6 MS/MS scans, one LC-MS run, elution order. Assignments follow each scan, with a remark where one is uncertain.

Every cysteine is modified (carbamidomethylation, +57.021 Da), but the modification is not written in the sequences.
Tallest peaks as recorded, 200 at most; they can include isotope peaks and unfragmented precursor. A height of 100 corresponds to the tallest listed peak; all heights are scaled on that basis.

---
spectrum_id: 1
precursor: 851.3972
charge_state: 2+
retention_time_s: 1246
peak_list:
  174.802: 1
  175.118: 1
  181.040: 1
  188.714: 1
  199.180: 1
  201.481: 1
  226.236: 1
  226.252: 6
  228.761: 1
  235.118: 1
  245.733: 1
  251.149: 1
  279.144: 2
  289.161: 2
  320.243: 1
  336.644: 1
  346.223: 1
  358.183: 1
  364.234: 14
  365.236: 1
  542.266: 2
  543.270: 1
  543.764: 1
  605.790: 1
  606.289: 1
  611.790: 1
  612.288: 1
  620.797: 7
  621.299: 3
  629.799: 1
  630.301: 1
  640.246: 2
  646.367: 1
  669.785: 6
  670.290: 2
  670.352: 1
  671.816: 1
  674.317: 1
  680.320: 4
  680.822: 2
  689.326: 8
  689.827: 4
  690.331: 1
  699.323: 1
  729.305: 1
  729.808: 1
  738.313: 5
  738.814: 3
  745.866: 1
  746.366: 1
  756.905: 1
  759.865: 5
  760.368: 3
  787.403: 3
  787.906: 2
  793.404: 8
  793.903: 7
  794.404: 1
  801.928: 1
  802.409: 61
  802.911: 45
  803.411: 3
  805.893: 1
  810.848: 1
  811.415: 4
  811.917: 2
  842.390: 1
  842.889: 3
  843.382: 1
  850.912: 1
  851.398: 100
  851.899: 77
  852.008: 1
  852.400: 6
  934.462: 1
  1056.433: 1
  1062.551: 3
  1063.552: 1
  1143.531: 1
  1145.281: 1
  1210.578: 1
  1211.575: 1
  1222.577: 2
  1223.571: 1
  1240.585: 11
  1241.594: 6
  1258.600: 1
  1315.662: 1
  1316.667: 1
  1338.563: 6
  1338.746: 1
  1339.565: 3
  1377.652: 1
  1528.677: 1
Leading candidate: IIHPGQCQKPSS(+79.97)GGR
Estimated probability: 55%
Close rivals: IIHPGQCQKPS(+79.97)SGGR (prob. 45%)
Same sequence; the site is what is uncertain.
Peaks accounted for for the first candidate: y1 = 175.12, y3 = 289.16, y6 = 640.25, y9 = 1056.43, y12 = 1338.56, y12 2+ = 669.79, y13 2+ = 738.31, b3 = 364.23, b6 = 646.37, b8 = 934.46, b9 = 1062.55, y4-H3PO4 = 358.18, y6-H3PO4 = 542.27, y10-H3PO4 2+ = 543.76, y11-H3PO4 = 1143.53, y12-H3PO4 = 1240.59, y12-H3PO4 2+ = 620.80, y13-H3PO4 = 1377.65, y13-H3PO4 2+ = 689.33, y13-H2O 2+ = 729.31, y14-H3PO4 2+ = 745.87, b3-H2O = 346.22, b12-H3PO4 = 1315.66, a2 = 199.18, precursor-H3PO4 2+ = 802.41, precursor-H2O 2+ = 842.39, precursor-NH3 2+ = 842.89, precursor 2+ = 851.40, internal-HP = 235.12, internal-IH = 251.15, internal-PGQCQK = 699.32, b3 M+1 = 365.24, y6-H3PO4 M+1 = 543.27, y12-H3PO4 2+ M+1 = 621.30, y12 2+ M+1 = 670.29, y13-H3PO4 2+ M+1 = 689.83, y13-H3PO4 2+ M+2 = 690.33, y13-H2O 2+ M+1 = 729.81, y13 2+ M+1 = 738.81, y14-H3PO4 2+ M+1 = 746.37, precursor-H3PO4 2+ M+1 = 802.91, precursor-H3PO4 2+ M+2 = 803.41, precursor 2+ M+1 = 851.90, precursor 2+ M+2 = 852.40, b9 M+1 = 1063.55, y12-H3PO4 M+1 = 1241.59, b12-H3PO4 M+1 = 1316.67, y12 M+1 = 1339.57

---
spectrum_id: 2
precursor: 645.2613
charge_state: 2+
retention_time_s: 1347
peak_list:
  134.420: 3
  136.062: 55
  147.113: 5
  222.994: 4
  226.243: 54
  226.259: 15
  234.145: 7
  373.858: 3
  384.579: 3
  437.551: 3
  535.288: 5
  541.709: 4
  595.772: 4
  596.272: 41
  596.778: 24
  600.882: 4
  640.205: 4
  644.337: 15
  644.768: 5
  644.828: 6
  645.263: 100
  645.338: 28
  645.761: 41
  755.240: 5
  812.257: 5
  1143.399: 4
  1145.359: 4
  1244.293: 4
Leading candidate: S(+79.97)RNSDDGPFSK
Estimated probability: 55%
Close rivals: SRNS(+79.97)DDGPFSK (prob. 45%)
Same sequence; the site is what is uncertain.
From protein: Casein kinase 1-like protein 7 (CKL7, Q9FFH8)
Peaks accounted for for the first candidate: y1 = 147.11, y2 = 234.15, y5 = 535.29, b5 = 640.21, b6 = 755.24, b7 = 812.26, b10 = 1143.40, precursor-H3PO4 2+ = 596.27, precursor 2+ = 645.26, precursor-H3PO4 2+ M+1 = 596.78, precursor 2+ M+1 = 645.76

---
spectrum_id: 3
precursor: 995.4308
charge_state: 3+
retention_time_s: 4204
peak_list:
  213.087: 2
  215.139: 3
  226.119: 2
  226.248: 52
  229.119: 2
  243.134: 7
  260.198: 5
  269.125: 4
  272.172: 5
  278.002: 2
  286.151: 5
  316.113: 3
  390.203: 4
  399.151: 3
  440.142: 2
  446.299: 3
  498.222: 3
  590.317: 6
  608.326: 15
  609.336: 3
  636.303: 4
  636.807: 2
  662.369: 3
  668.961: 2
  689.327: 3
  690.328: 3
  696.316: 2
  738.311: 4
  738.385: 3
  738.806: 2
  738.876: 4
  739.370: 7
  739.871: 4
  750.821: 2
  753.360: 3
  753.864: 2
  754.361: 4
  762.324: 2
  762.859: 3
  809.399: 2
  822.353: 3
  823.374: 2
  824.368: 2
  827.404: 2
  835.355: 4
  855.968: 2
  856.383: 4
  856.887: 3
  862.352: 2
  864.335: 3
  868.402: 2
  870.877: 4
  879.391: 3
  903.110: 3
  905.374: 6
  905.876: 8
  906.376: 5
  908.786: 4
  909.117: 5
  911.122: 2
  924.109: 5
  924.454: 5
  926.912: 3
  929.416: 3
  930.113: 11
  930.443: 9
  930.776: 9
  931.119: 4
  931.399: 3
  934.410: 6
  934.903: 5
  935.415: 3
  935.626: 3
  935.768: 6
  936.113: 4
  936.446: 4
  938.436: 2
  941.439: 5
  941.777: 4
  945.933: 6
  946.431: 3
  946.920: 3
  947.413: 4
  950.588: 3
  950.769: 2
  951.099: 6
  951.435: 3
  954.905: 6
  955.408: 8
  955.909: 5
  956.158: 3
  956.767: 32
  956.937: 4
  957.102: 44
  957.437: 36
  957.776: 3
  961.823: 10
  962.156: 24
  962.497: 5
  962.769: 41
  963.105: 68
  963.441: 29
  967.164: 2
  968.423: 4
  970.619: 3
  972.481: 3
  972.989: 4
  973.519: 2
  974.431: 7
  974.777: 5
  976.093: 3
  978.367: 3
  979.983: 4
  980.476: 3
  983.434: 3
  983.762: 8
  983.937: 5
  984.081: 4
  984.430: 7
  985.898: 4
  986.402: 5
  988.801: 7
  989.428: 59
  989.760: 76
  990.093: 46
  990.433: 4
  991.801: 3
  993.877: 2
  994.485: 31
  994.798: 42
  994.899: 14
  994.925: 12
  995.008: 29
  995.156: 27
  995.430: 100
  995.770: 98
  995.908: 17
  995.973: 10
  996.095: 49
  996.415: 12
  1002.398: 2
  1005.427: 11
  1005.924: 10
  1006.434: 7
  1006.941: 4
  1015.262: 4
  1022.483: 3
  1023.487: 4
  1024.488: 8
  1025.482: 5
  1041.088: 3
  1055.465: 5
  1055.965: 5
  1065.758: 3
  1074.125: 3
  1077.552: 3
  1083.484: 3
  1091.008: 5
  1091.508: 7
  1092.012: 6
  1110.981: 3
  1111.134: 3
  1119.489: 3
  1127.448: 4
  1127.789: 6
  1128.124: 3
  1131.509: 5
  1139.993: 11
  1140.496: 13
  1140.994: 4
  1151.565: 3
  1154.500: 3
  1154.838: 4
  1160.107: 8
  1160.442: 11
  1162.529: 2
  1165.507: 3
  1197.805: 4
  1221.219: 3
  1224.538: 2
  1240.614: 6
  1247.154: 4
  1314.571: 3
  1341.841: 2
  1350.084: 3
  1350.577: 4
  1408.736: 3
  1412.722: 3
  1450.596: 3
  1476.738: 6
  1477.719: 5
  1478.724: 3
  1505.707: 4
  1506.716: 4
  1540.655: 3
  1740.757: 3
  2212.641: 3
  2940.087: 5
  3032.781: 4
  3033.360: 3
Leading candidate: ERPRS(+79.97)PPTNSLS(+79.97)M(+15.99)DYQTADSESVLK
Estimated probability: 40%
Close rivals: ERPRS(+79.97)PPTNS(+79.97)LSM(+15.99)DYQTADSESVLK (prob. 40%); ERPRS(+79.97)PPT(+79.97)NSLSM(+15.99)DYQTADSESVLK (prob. 5%)
Same sequence; the site is what is uncertain.
Peaks accounted for for the first candidate: y2 = 260.20, y4 = 446.30, y6 = 662.37, y10 = 1077.55, y11 = 1240.61, y14 2+ = 835.36, y20 2+ = 1139.99, y23 2+ = 1350.08, b2 = 286.15, y4-NH3 2+ = 215.14, y20-H3PO4 2+ = 1091.01, b2-NH3 = 269.13, b5-H3PO4 = 608.33, b8-H2O = 983.43, b14-NH3 2+ = 864.34, b15-H3PO4 2+ = 905.37, b18-H3PO4 2+ = 1055.47, precursor-H3PO4 3+ = 962.77, precursor-H2O 3+ = 989.43, precursor 3+ = 995.43, b15-H3PO4 2+ M+1 = 905.88, b15-H3PO4 2+ M+2 = 906.38, precursor-H3PO4 3+ M+1 = 963.11, precursor-H3PO4 3+ M+2 = 963.44, precursor-H2O 3+ M+1 = 989.76, precursor-H2O 3+ M+2 = 990.09, precursor-H2O 3+ M+3 = 990.43, precursor 3+ M+1 = 995.77, precursor 3+ M+2 = 996.10, b18-H3PO4 2+ M+1 = 1055.97, y20-H3PO4 2+ M+1 = 1091.51, y20-H3PO4 2+ M+2 = 1092.01, y20 2+ M+1 = 1140.50, y20 2+ M+2 = 1140.99, y23 2+ M+1 = 1350.58

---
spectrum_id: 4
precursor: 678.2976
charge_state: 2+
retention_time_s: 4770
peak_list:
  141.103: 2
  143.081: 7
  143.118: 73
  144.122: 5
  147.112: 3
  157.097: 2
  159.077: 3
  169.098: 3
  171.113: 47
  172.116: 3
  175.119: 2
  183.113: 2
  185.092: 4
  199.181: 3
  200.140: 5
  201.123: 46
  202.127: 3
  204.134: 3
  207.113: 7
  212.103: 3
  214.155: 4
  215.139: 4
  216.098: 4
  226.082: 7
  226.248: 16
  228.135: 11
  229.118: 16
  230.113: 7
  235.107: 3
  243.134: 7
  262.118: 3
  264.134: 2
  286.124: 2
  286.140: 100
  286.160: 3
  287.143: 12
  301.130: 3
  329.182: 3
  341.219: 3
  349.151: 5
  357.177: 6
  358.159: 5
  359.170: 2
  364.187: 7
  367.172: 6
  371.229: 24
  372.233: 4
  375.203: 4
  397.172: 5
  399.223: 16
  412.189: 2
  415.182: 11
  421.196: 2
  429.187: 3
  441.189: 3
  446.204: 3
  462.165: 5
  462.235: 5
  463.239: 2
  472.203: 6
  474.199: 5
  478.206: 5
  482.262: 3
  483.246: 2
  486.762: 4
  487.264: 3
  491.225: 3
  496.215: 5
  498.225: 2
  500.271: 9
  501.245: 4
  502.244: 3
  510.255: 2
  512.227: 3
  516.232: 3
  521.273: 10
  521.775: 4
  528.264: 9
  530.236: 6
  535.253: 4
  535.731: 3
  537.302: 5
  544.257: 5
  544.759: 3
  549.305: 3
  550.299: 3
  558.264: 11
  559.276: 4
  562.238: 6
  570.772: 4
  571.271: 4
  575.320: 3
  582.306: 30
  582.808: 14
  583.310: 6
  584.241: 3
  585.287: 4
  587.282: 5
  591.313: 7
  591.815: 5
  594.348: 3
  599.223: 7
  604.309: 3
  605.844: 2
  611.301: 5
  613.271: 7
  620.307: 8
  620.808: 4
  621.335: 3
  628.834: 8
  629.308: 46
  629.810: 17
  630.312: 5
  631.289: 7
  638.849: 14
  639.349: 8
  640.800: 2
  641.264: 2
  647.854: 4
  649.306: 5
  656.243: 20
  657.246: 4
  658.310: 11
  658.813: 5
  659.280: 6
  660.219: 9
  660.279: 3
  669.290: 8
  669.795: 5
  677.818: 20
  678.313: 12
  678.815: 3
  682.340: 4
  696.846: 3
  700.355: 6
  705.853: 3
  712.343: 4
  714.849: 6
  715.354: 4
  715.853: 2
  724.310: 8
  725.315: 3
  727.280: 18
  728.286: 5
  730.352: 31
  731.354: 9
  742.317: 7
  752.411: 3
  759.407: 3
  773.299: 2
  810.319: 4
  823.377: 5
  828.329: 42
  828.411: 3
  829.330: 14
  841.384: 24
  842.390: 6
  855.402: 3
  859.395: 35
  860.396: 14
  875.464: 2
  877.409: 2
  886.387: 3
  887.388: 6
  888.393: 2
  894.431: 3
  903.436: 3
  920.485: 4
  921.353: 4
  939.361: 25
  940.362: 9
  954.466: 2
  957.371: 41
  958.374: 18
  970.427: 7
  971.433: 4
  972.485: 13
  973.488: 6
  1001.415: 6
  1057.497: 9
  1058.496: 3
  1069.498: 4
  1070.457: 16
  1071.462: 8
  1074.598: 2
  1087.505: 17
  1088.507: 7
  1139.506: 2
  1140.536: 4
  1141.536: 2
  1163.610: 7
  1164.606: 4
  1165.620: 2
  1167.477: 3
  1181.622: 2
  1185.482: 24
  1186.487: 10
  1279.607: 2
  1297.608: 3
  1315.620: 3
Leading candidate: GLDIETAGHYT(+79.97)V
Estimated probability: 99%
Modified residues: phosphorylation on T11; Bonds covered: 9 of 11; Residues the ladder does not order: G1-L2, T11-V12
Peaks accounted for: y3 = 462.17, y4 = 599.22, y5 = 656.24, y6 = 727.28, y7 = 828.33, y8 = 957.37, y9 = 1070.46, y9 2+ = 535.73, y10 = 1185.48, b2 = 171.11, b3 = 286.14, b4 = 399.22, b5 = 528.26, b6 = 629.31, b7 = 700.36, b9 = 894.43, b10 = 1057.50, y2-H3PO4 = 201.12, y3-H3PO4 = 364.19, y4-H3PO4 = 501.25, y5-H3PO4 = 558.26, y7-H3PO4 = 730.35, y7-H2O = 810.32, y8-H3PO4 = 859.40, y8-H2O = 939.36, y9-H3PO4 = 972.49, y10-H3PO4 = 1087.51, y10-H2O = 1167.48, y10-H3PO4 2+ = 544.26, y10-H2O 2+ = 584.24, b5-H2O = 510.26, b6-H2O = 611.30, b7-H2O = 682.34, b11-H3PO4 = 1140.54, b11-H3PO4 2+ = 570.77, a2 = 143.12, a4 = 371.23, a5 = 500.27, precursor-H2O 2+ = 669.29, internal-TAG-H2O = 212.10, internal-IE-CO = 215.14, internal-LD = 229.12, internal-TAG = 230.11, internal-IE = 243.13, internal-HY = 301.13, internal-DIE = 358.16, internal-TAGH = 367.17, internal-AGHY = 429.19, a2 M+1 = 144.12, b2 M+1 = 172.12, y2-H3PO4 M+1 = 202.13, b3 M+1 = 287.14, a4 M+1 = 372.23, y4-H3PO4 M+1 = 502.24, y10-H3PO4 2+ M+1 = 544.76, b11-H3PO4 2+ M+1 = 571.27, b6 M+1 = 630.31, y5 M+1 = 657.25, precursor-H2O 2+ M+1 = 669.80, y6 M+1 = 728.29, y7-H3PO4 M+1 = 731.35, y7 M+1 = 829.33, y8-H3PO4 M+1 = 860.40, y8-H2O M+1 = 940.36, y8 M+1 = 958.37, y9-H3PO4 M+1 = 973.49, b10 M+1 = 1058.50, y9 M+1 = 1071.46, y10-H3PO4 M+1 = 1088.51, b11-H3PO4 M+1 = 1141.54, y10 M+1 = 1186.49

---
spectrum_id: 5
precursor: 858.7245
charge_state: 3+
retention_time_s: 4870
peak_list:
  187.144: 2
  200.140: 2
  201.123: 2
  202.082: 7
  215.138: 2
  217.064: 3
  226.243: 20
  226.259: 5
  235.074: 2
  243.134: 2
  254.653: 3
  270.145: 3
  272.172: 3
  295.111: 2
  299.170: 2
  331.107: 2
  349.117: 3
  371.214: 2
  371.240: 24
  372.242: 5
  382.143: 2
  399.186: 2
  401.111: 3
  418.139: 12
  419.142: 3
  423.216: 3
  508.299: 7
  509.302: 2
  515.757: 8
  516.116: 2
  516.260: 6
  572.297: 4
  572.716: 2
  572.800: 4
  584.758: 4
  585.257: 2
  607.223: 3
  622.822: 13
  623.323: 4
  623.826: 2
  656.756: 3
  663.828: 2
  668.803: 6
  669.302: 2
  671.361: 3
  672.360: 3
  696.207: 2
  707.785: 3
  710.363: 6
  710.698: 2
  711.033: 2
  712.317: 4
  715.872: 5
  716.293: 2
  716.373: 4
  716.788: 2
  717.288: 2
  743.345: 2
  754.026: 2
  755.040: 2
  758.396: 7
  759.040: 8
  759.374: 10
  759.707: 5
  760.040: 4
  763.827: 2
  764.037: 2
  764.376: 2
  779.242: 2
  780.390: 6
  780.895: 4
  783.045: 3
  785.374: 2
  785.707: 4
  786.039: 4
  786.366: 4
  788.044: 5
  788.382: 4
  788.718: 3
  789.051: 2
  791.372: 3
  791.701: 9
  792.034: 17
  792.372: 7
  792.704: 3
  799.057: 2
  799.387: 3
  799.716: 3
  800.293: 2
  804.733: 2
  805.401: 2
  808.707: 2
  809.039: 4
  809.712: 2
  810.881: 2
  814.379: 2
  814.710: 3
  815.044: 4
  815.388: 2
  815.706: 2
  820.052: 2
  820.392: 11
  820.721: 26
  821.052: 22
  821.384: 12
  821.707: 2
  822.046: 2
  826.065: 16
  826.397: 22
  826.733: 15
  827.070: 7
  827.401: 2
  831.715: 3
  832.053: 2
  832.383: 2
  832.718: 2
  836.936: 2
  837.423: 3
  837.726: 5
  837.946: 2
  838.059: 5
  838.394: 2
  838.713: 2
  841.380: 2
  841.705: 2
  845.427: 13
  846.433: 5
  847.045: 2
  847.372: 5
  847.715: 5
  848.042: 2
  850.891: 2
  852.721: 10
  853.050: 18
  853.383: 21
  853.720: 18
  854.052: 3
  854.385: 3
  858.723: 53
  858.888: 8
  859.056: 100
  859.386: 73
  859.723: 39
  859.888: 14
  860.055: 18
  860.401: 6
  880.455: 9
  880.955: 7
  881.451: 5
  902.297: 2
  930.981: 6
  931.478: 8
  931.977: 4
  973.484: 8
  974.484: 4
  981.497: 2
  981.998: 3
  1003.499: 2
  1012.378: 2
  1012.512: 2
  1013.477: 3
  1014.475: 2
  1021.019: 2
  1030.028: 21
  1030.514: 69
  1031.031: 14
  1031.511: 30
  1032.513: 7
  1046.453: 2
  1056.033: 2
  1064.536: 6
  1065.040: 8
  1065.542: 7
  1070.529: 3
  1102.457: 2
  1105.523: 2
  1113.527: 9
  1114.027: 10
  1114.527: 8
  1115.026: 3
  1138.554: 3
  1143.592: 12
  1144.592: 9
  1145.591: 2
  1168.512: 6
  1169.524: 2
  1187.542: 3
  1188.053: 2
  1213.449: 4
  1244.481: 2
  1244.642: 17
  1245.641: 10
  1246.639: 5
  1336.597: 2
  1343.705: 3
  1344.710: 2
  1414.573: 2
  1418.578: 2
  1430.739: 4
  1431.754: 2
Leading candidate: NSM(+15.99)S(+79.97)PTTSLESVTIGQSSYHPVR
Estimated probability: 98%
Modified residues: oxidation on M3 and phosphorylation on S4; Bonds covered: 19 of 22; From protein: U-box domain-containing protein 41 (PUB41, Q0WUF6); Residues the ladder does not order: N1-S2, P21-R23
Peaks accounted for: y3 = 371.24, y4 = 508.30, y4 2+ = 254.65, y5 = 671.36, y6 = 758.40, y7 = 845.43, y7 2+ = 423.22, y8 = 973.48, y9 = 1030.51, y9 2+ = 515.76, y10 = 1143.59, y10 2+ = 572.30, y11 = 1244.64, y11 2+ = 622.82, y12 = 1343.71, y12 2+ = 672.36, y13 = 1430.74, y13 2+ = 715.87, y14 2+ = 780.39, y15 2+ = 836.94, y16 2+ = 880.46, y17 2+ = 930.98, y18 2+ = 981.50, y19 2+ = 1030.03, y20 2+ = 1113.53, y21 3+ = 791.70, b2 = 202.08, b3 = 349.12, b4 = 516.12, b8 = 902.30, b20 2+ = 1102.46, y9-NH3 = 1013.48, y19-H2O 2+ = 1021.02, y20-H3PO4 2+ = 1064.54, b3-H2O = 331.11, b4-H3PO4 = 418.14, b6-H2O = 696.21, b7-H3PO4 = 717.29, b10-H3PO4 = 1046.45, b11-H2O = 1213.45, precursor-H3PO4 3+ = 826.07, precursor-H2O 3+ = 852.72, precursor-NH3 3+ = 853.05, precursor 3+ = 858.72, internal-TI-CO = 187.14, internal-SL = 201.12, internal-TI = 215.14, internal-SM(+15.99)-H2O = 217.06, internal-SM(+15.99) = 235.07, internal-LE = 243.13, internal-IGQ = 299.17, y3 M+1 = 372.24, b4-H3PO4 M+1 = 419.14, y4 M+1 = 509.30, y9 2+ M+1 = 516.26, y10 2+ M+1 = 572.80, y11 2+ M+1 = 623.32, y11 2+ M+2 = 623.83, y13 2+ M+1 = 716.37, y14 2+ M+1 = 780.90, y21 3+ M+1 = 792.03, y21 3+ M+2 = 792.37, y21 3+ M+3 = 792.70, precursor-H3PO4 3+ M+1 = 826.40, precursor-H3PO4 3+ M+2 = 826.73, precursor-H3PO4 3+ M+3 = 827.07, y7 M+1 = 846.43, precursor-NH3 3+ M+1 = 853.38, precursor-NH3 3+ M+2 = 853.72, precursor-NH3 3+ M+3 = 854.05, precursor 3+ M+1 = 859.06, precursor 3+ M+2 = 859.39, precursor 3+ M+3 = 859.72, y16 2+ M+1 = 880.96, y16 2+ M+2 = 881.45, y17 2+ M+1 = 931.48, y17 2+ M+2 = 931.98, y8 M+1 = 974.48, y18 2+ M+1 = 982.00, y9-NH3 M+1 = 1014.48, y9 M+1 = 1031.51, y9 M+2 = 1032.51, y20-H3PO4 2+ M+1 = 1065.04, y20-H3PO4 2+ M+2 = 1065.54, y20 2+ M+1 = 1114.03, y20 2+ M+2 = 1114.53, y20 2+ M+3 = 1115.03, y10 M+1 = 1144.59, y10 M+2 = 1145.59, y11 M+1 = 1245.64, y11 M+2 = 1246.64, y12 M+1 = 1344.71, y13 M+1 = 1431.75

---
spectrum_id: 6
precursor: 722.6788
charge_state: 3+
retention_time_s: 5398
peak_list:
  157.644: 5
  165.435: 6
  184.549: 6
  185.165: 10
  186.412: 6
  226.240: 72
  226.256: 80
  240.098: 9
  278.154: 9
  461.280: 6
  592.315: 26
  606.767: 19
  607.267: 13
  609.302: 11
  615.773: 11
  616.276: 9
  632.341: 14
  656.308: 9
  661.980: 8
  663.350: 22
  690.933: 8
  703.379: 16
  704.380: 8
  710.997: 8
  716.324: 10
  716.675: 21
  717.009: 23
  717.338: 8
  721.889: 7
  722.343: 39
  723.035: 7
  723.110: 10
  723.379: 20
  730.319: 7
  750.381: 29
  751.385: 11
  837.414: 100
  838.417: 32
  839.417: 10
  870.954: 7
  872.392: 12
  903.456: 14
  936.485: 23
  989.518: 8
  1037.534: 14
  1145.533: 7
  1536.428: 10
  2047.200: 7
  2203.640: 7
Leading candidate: TKS(+79.97)VYAAAEQTVSSAGSAVMK
Estimated probability: 70%
Close rivals: T(+79.97)KSVYAAAEQTVSSAGSAVMK (prob. 30%)
Same sequence; the site is what is uncertain.
Peaks accounted for for the first candidate: y2 = 278.15, y6 = 592.32, y7 = 663.35, y8 = 750.38, y9 = 837.41, y10 = 936.49, y11 = 1037.53, b6 = 730.32, b8 = 872.39, b11 2+ = 615.77, b4-NH3 2+ = 240.10, b6-H3PO4 = 632.34, b7-H3PO4 = 703.38, b9-H3PO4 = 903.46, b11-H2O 2+ = 606.77, b12-H2O 2+ = 656.31, precursor-H2O 3+ = 716.68, b11-H2O 2+ M+1 = 607.27, b11 2+ M+1 = 616.28, b7-H3PO4 M+1 = 704.38, precursor-H2O 3+ M+1 = 717.01, precursor-H2O 3+ M+2 = 717.34, y8 M+1 = 751.39, y9 M+1 = 838.42, y9 M+2 = 839.42

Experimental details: The material is from Arabidopsis thaliana. Conditions of this sample: strain: Col-0; genotype: wild type; material: root; treatment: abscisic acid (ABA); dose: 50 µM; time: 0 min; extract: phosphopeptide enrichment (HAMMOC). Protease for the digest: trypsin. Instrument: Q Exactive, HCD.